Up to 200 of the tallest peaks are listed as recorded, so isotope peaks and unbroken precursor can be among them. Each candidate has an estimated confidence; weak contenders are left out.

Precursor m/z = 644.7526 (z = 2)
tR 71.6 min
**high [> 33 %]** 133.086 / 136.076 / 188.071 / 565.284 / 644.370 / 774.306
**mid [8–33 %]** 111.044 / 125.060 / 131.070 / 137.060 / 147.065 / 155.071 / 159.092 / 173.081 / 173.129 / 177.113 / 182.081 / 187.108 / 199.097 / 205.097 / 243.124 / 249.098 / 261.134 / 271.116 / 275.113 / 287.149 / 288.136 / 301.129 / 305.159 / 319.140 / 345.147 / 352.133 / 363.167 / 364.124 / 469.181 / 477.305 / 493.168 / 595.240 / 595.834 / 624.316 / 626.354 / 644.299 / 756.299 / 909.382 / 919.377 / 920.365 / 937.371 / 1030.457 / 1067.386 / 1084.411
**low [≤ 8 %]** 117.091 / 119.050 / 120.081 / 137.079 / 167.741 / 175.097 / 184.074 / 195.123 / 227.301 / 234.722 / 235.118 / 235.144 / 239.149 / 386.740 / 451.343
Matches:
1. QHDETYYM[Oxidation]W (90%)
Theoretical neutral mass: 1287.4866 Da
Precursor error: +3.1 ppm
Share of listed intensity explained: 23%
From protein: Protein timeless homolog (TIMELESS, Q9UNS1)
Protein positions: 372-380
Protein's organism: Homo sapiens
Neutral mass: 1287.491 Da
Fragment matches:
y1 205.097
y2 352.133
b6 774.306
b7 937.371
b8 1084.411
y2-CH4SO 288.136
b2-NH3 249.098
b3-NH3 364.124
b4-NH3 493.168
b6-H2O 756.299
b8-NH3 1067.386
imm(Y) 136.076
imm(W) 159.092
imm(Y) iso1 137.079

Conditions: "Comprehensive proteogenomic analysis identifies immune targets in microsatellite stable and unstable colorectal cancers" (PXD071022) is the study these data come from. The sample under study is from Homo sapiens. The sample: material: primary tumor tissue (colon); clinical group: colorectal adenocarcinoma; extract: HLA class I peptides (W6/32 immunoprecipitation). Sample preparation did not include digestion with a protease. Tandem mass spectra were obtained on Orbitrap Ascend.